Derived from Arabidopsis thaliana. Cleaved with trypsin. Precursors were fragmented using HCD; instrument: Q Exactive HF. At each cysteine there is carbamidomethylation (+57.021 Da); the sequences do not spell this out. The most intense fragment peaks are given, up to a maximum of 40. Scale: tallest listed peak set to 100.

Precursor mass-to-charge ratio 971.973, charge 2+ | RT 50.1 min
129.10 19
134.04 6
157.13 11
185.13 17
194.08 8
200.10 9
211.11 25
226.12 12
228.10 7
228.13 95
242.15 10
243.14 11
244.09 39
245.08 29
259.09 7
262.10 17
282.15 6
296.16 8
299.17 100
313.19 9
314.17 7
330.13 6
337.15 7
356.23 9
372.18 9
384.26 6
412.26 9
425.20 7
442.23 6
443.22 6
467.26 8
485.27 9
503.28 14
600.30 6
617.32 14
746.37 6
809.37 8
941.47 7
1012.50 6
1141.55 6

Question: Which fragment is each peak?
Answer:
  134.04 y1+ +D
  262.10 y2+ +Q
  503.28 y4+ +KI
  617.32 y5+ +N
  746.37 y6+ +E
  228.13 b2+ +VQ
  299.17 b3+ +A
  412.26 b4+ +L
  244.09 y2-H2O+
  245.08 y2-NH3+
  485.27 y4-H2O+
  600.30 y5-NH3+
  211.11 b2-NH3+
  282.15 b3-NH3+
  384.26 a4+
  157.13 int. AL-CO
  185.13 int. AL
  200.10 int. QA
  242.15 int. IQ
  243.14 int. NK
  259.09 int. EE
  296.16 int. ALE-H2O
  313.19 int. QAL
  314.17 int. ALE
  330.13 int. EEA
  356.23 int. NKI
  372.18 int. LEE
  442.23 int. QALE
  443.22 int. ALEE

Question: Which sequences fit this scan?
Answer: VQALEEANNDLENKIQD [almost certain]

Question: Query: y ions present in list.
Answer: y1, y2, y4, y5 and y6.

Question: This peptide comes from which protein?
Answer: Keratin, type I cytoskeletal 9 (KRT9, P35527, Homo sapiens), residues 171 to 187.

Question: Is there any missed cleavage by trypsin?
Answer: Yes: after K14 (1 in all).

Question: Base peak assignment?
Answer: What appears at m/z 299.17 is b3+, namely the first 3 residues (VQA), charge 1+.